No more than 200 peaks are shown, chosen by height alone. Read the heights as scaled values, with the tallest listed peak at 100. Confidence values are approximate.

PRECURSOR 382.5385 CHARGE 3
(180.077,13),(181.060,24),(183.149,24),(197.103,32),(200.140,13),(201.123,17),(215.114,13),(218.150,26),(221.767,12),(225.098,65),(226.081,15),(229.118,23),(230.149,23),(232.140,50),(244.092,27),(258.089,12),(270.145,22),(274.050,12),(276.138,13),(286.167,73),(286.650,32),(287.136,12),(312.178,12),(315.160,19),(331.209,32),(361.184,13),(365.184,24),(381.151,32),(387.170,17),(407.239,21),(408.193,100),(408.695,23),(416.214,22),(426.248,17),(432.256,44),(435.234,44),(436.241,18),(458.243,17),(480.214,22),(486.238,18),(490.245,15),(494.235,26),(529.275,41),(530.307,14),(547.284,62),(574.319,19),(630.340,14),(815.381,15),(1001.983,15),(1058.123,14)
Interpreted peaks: y(5) at 547.284, y(2) at 232.140, y(4) at 432.256, y(5)-H2O at 529.275, y(3) at 331.209, b(4) at 486.238, b(3) at 387.170, a(4) at 458.243, b(2) at 276.138, y(2)-NH3 at 215.114
Sequence: M(+15.99)KE(-18.01)VIDTVGR
How sure: good, 85%
Chemical formula: C48H84N14O16S; Calculated mass: 1144.5910 Da; Precursor error: +2.3 ppm; Backbone bonds with an ion: 7 of 9; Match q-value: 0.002; From protein: Small ribosomal subunit protein uS9 (rpsI, Q8KBK5); Protein's organism: Chlorobaculum tepidum

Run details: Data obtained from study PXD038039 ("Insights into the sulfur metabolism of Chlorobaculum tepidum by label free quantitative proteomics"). The analysed material came from Chlorobaculum tepidum TLS. Experimental condition: material: whole cell lysate; time: 40 hours post incubation. The peptides result from digestion with trypsin. Ions fragmented via HCD.